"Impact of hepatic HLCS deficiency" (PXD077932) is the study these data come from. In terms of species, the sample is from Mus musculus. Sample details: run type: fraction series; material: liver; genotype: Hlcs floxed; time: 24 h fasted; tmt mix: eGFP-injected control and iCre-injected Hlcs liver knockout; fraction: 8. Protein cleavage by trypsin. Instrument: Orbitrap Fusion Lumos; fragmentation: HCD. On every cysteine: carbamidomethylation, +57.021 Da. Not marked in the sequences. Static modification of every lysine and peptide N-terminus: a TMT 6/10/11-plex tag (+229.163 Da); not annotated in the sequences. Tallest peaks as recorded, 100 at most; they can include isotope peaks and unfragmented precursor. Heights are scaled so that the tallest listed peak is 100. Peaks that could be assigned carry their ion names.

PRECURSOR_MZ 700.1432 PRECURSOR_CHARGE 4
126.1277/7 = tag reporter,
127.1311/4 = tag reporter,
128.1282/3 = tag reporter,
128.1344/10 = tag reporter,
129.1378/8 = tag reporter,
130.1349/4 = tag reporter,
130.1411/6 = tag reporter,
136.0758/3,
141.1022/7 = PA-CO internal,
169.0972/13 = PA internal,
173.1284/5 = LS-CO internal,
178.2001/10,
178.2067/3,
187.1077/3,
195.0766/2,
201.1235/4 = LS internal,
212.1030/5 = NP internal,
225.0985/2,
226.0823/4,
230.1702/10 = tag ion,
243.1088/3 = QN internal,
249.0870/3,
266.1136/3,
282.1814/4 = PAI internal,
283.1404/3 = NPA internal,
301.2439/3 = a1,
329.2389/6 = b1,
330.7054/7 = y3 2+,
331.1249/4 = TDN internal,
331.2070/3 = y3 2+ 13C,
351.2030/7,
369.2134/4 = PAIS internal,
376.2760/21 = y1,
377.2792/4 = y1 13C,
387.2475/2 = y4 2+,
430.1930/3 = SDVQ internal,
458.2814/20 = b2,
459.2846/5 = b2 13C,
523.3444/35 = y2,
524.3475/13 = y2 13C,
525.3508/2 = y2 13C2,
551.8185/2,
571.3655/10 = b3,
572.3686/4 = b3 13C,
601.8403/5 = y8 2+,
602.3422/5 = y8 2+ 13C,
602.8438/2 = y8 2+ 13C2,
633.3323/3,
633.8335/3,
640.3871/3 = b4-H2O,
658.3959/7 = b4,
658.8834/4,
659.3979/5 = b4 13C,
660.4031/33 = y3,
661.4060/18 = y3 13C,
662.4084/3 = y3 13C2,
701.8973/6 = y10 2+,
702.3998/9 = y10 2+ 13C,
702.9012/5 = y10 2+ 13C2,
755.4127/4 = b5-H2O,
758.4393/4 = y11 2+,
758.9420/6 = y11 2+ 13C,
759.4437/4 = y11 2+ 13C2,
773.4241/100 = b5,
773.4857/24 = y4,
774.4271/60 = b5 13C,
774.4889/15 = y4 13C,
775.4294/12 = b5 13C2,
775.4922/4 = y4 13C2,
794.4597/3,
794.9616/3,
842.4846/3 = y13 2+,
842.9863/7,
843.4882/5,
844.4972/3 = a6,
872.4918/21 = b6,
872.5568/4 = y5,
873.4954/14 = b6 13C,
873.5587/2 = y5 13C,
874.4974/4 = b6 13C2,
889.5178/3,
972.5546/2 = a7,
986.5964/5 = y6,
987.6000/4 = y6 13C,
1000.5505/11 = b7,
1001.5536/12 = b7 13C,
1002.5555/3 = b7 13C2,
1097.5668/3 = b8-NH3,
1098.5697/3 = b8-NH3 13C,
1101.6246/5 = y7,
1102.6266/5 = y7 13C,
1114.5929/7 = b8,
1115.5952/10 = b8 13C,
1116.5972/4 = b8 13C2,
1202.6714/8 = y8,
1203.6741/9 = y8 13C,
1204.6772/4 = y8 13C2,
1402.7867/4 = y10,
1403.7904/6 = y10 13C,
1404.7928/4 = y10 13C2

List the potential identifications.
VELSDVQNPAISITDNVLHFK
Certainty: 99%

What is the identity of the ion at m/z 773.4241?
That peak, m/z 773.4241, is b5: the first 5 residues (VELSD), charge 1+.

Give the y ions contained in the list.
y1, y2, y3, y4, y5, y6, y7, y8, y10, y11 and y13.